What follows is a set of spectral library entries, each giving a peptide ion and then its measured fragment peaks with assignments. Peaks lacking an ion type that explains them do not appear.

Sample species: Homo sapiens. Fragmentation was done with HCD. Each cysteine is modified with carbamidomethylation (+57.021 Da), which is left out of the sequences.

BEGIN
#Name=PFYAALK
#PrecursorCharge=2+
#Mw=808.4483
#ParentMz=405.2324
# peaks
moz:120.082 | abundance:252 | assignment:immonium F
moz:129.103 | abundance:413 | assignment:y1-H2O
moz:130.087 | abundance:369 | assignment:y1-NH3
moz:136.076 | abundance:107 | assignment:immonium Y
moz:147.113 | abundance:440 | assignment:y1
moz:207.113 | abundance:40 | assignment:internal YA-CO
moz:217.135 | abundance:865 | assignment:a2
moz:235.109 | abundance:136 | assignment:internal YA
moz:242.187 | abundance:61 | assignment:y2-H2O
moz:245.129 | abundance:403 | assignment:b2
moz:260.198 | abundance:241 | assignment:y2
moz:283.145 | abundance:74 | assignment:internal FY-CO
moz:306.146 | abundance:365 | assignment:internal YAA
moz:311.141 | abundance:116 | assignment:internal FY
moz:331.235 | abundance:235 | assignment:y3
moz:382.178 | abundance:207 | assignment:internal FYA
moz:402.273 | abundance:255 | assignment:y4
moz:408.194 | abundance:155 | assignment:b3
moz:419.231 | abundance:74 | assignment:internal YAAL
moz:451.238 | abundance:44 | assignment:a4
moz:453.214 | abundance:149 | assignment:internal FYAA
moz:479.230 | abundance:167 | assignment:b4
moz:522.274 | abundance:143 | assignment:a5
moz:550.267 | abundance:200 | assignment:b5
moz:565.337 | abundance:858 | assignment:y5
moz:712.405 | abundance:999 | assignment:y6
END
ID confidence: confident

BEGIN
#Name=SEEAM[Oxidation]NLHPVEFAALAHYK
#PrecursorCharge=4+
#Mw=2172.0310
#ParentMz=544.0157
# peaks
moz:120.081 | abundance:536 | assignment:immonium F
moz:147.113 | abundance:30 | assignment:y1
moz:169.134 | abundance:121 | assignment:internal PV-CO
moz:189.087 | abundance:999 | assignment:a2
moz:191.119 | abundance:33 | assignment:internal FA-CO
moz:197.129 | abundance:94 | assignment:internal PV
moz:209.104 | abundance:156 | assignment:internal AH
moz:217.082 | abundance:602 | assignment:b2
moz:219.113 | abundance:32 | assignment:internal FA
moz:235.119 | abundance:44 | assignment:internal HP
moz:262.086 | abundance:36 | assignment:internal M[Oxidation]N
moz:273.136 | abundance:37 | assignment:internal HY-CO
moz:301.130 | abundance:196 | assignment:internal HY
moz:310.176 | abundance:301 | assignment:y2
moz:316.181 | abundance:129 | assignment:y5++
moz:322.188 | abundance:117 | assignment:internal LAH
moz:326.171 | abundance:118 | assignment:internal PVE
moz:328.114 | abundance:35 | assignment:b3-H2O
moz:333.125 | abundance:31 | assignment:internal AM[Oxidation]N
moz:346.125 | abundance:113 | assignment:b3
moz:351.700 | abundance:90 | assignment:y6++
moz:365.192 | abundance:77 | assignment:internal NLH
moz:372.167 | abundance:145 | assignment:internal AHY
moz:393.225 | abundance:38 | assignment:internal ALAH
moz:447.234 | abundance:303 | assignment:y3
moz:463.231 | abundance:46 | assignment:internal HPVE
moz:518.272 | abundance:443 | assignment:y4
moz:631.359 | abundance:339 | assignment:y5
moz:691.865 | abundance:34 | assignment:y12++
moz:702.394 | abundance:422 | assignment:y6
moz:773.432 | abundance:255 | assignment:y7
moz:920.491 | abundance:87 | assignment:y8
moz:1049.536 | abundance:91 | assignment:y9
moz:1245.662 | abundance:132 | assignment:y11
END
ID confidence: confident

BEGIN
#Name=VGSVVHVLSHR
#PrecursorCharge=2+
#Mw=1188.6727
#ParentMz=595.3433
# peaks
moz:110.072 | abundance:327 | assignment:immonium H
moz:129.103 | abundance:404 | assignment:a2
moz:157.097 | abundance:76 | assignment:b2
moz:159.113 | abundance:64 | assignment:internal SV-CO
moz:175.119 | abundance:360 | assignment:y1
moz:183.113 | abundance:440 | assignment:internal LS-H2O
moz:187.107 | abundance:53 | assignment:internal SV
moz:201.123 | abundance:460 | assignment:internal LS
moz:209.140 | abundance:248 | assignment:internal VH-CO
moz:226.119 | abundance:583 | assignment:b3-H2O
moz:237.135 | abundance:423 | assignment:internal VH
moz:244.130 | abundance:304 | assignment:b3
moz:312.175 | abundance:51 | assignment:y2
moz:315.205 | abundance:148 | assignment:a4
moz:325.187 | abundance:202 | assignment:b4-H2O
moz:336.203 | abundance:103 | assignment:internal VVH
moz:343.197 | abundance:99 | assignment:b4
moz:374.716 | abundance:236 | assignment:y6++
moz:399.210 | abundance:224 | assignment:y3
moz:424.250 | abundance:101 | assignment:y7++
moz:473.782 | abundance:47 | assignment:y8++
moz:512.294 | abundance:490 | assignment:y4
moz:545.811 | abundance:57 | assignment:y10++
moz:579.322 | abundance:104 | assignment:b6
moz:611.364 | abundance:467 | assignment:y5
moz:748.418 | abundance:999 | assignment:y6
moz:847.488 | abundance:394 | assignment:y7
END
ID confidence: confident

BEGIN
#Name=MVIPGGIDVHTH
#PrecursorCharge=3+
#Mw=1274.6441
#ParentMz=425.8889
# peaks
moz:104.053 | abundance:268 | assignment:immonium M
moz:110.072 | abundance:621 | assignment:immonium H
moz:127.087 | abundance:79 | assignment:internal PG-CO
moz:155.081 | abundance:150 | assignment:internal PG
moz:156.076 | abundance:325 | assignment:y1
moz:183.149 | abundance:410 | assignment:internal IP-CO
moz:203.121 | abundance:999 | assignment:a2
moz:211.144 | abundance:111 | assignment:internal IP
moz:212.102 | abundance:120 | assignment:internal PGG
moz:231.116 | abundance:517 | assignment:b2
moz:239.113 | abundance:190 | assignment:y2-H2O
moz:257.124 | abundance:162 | assignment:y2
moz:311.492 | abundance:49 | assignment:y9+++
moz:338.182 | abundance:46 | assignment:internal VHT
moz:352.159 | abundance:34 | assignment:internal DVH
moz:376.173 | abundance:39 | assignment:y3-H2O
moz:394.181 | abundance:137 | assignment:y3
moz:440.211 | abundance:108 | assignment:internal PGGID
moz:453.205 | abundance:28 | assignment:internal DVHT
moz:457.726 | abundance:84 | assignment:y9-H2O++
moz:466.732 | abundance:324 | assignment:y9++
moz:475.241 | abundance:35 | assignment:y4-H2O
moz:493.251 | abundance:109 | assignment:y4
moz:523.273 | abundance:35 | assignment:y10++
moz:590.265 | abundance:33 | assignment:y5-H2O
moz:608.276 | abundance:110 | assignment:y5
moz:778.385 | abundance:95 | assignment:y7
moz:817.393 | abundance:114 | assignment:y8-H2O
moz:835.403 | abundance:240 | assignment:y8
END
ID confidence: confident

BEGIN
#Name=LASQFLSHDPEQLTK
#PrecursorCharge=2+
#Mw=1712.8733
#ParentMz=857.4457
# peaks
moz:101.071 | abundance:247 | assignment:immonium Q
moz:102.056 | abundance:70 | assignment:immonium E
moz:110.072 | abundance:459 | assignment:immonium H
moz:120.081 | abundance:265 | assignment:immonium F
moz:129.103 | abundance:573 | assignment:y1-H2O
moz:130.087 | abundance:163 | assignment:y1-NH3
moz:147.113 | abundance:458 | assignment:y1
moz:157.134 | abundance:130 | assignment:a2
moz:185.129 | abundance:471 | assignment:b2
moz:216.099 | abundance:390 | assignment:internal SQ
moz:230.151 | abundance:71 | assignment:y2-H2O
moz:248.161 | abundance:435 | assignment:y2
moz:287.135 | abundance:96 | assignment:internal ASQ
moz:355.160 | abundance:76 | assignment:internal PEQ
moz:361.245 | abundance:97 | assignment:y3
moz:363.164 | abundance:138 | assignment:internal SQF
moz:382.209 | abundance:91 | assignment:b4-H2O
moz:489.306 | abundance:78 | assignment:y4
moz:547.288 | abundance:141 | assignment:b5
moz:715.400 | abundance:999 | assignment:y6
moz:765.386 | abundance:353 | assignment:y13++
moz:784.390 | abundance:80 | assignment:b14++
moz:800.901 | abundance:74 | assignment:y14++
moz:830.424 | abundance:274 | assignment:y7
moz:967.488 | abundance:381 | assignment:y8
moz:999.490 | abundance:365 | assignment:b9
moz:1054.515 | abundance:542 | assignment:y9
moz:1167.596 | abundance:346 | assignment:y10
moz:1225.599 | abundance:254 | assignment:b11
moz:1314.668 | abundance:340 | assignment:y11
moz:1353.655 | abundance:133 | assignment:b12
END
ID confidence: confident

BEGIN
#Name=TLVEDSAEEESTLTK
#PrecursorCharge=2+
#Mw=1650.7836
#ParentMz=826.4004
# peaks
moz:102.056 | abundance:39 | assignment:immonium E
moz:129.103 | abundance:85 | assignment:y1-H2O
moz:130.086 | abundance:16 | assignment:y1-NH3
moz:147.113 | abundance:88 | assignment:y1
moz:185.165 | abundance:12 | assignment:internal LV-CO
moz:187.144 | abundance:858 | assignment:a2
moz:197.129 | abundance:12 | assignment:b2-H2O
moz:201.123 | abundance:93 | assignment:internal VE-CO
moz:213.160 | abundance:16 | assignment:internal LV
moz:215.139 | abundance:999 | assignment:b2
moz:217.082 | abundance:16 | assignment:internal ES
moz:229.119 | abundance:176 | assignment:internal VE
moz:245.078 | abundance:15 | assignment:internal ED
moz:248.160 | abundance:101 | assignment:y2
moz:259.094 | abundance:14 | assignment:internal EE
moz:314.208 | abundance:179 | assignment:b3
moz:344.145 | abundance:101 | assignment:internal VED
moz:361.246 | abundance:51 | assignment:y3
moz:415.257 | abundance:14 | assignment:a4
moz:443.252 | abundance:48 | assignment:b4
moz:462.294 | abundance:41 | assignment:y4
moz:549.323 | abundance:101 | assignment:y5
moz:558.280 | abundance:37 | assignment:b5
moz:678.370 | abundance:95 | assignment:y6
moz:719.328 | abundance:14 | assignment:y13++
moz:789.407 | abundance:17 | assignment:y7-H2O
moz:807.411 | abundance:175 | assignment:y7
moz:817.387 | abundance:20 | assignment:precursor-H2O++
moz:936.453 | abundance:189 | assignment:y8
moz:1007.486 | abundance:182 | assignment:y9
moz:1076.498 | abundance:37 | assignment:y10-H2O
moz:1094.519 | abundance:231 | assignment:y10
moz:1191.522 | abundance:18 | assignment:y11-H2O
moz:1192.520 | abundance:20 | assignment:y11-NH3
moz:1209.549 | abundance:391 | assignment:y11
moz:1320.582 | abundance:109 | assignment:y12-H2O
moz:1338.590 | abundance:411 | assignment:y12
moz:1419.663 | abundance:37 | assignment:y13-H2O
moz:1420.644 | abundance:16 | assignment:y13-NH3
moz:1437.657 | abundance:293 | assignment:y13
END
ID confidence: confident